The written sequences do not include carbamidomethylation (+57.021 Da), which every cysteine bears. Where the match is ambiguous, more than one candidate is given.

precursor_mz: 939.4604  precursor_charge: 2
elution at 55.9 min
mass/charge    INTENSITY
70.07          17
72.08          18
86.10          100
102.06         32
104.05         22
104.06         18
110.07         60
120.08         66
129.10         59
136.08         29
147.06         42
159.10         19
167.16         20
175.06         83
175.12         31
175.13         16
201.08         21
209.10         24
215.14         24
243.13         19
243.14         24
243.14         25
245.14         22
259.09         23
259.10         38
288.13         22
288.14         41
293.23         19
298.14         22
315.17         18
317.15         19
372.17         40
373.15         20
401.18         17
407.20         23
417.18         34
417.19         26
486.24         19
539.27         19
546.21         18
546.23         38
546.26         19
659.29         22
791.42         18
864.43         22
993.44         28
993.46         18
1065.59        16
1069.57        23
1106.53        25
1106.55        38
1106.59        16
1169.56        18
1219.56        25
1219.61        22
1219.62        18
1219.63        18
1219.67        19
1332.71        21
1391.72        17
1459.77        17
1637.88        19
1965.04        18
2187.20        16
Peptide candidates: {"[+43.0058]-MIEEILLEAEEKMEK": 0.80, "none of these": 0.20}
Observed mass: 1876.906 Da
Fragment assignments: L/I immonium 86.10 | M immonium 104.05 | y1-H2O 129.10 | a1 147.06 | b1 175.06 | b2 288.14 | y3 407.20 | b3 417.18 | b4 546.23 | y7 864.43 | y8 993.46 | y9 1106.55 | y10 1219.63 | y11 1332.71

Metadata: Sample: Streptomyces globisporus. Sample details: material: mycelium; setting: rhizosphere isolate of wild medicinal plants; medium: ISP-4 broth; time: 3 days growth; extract: intracellular proteins, tryptic digest. Digestion was done with trypsin. The experiment used TripleTOF 5600 as its mass spectrometer.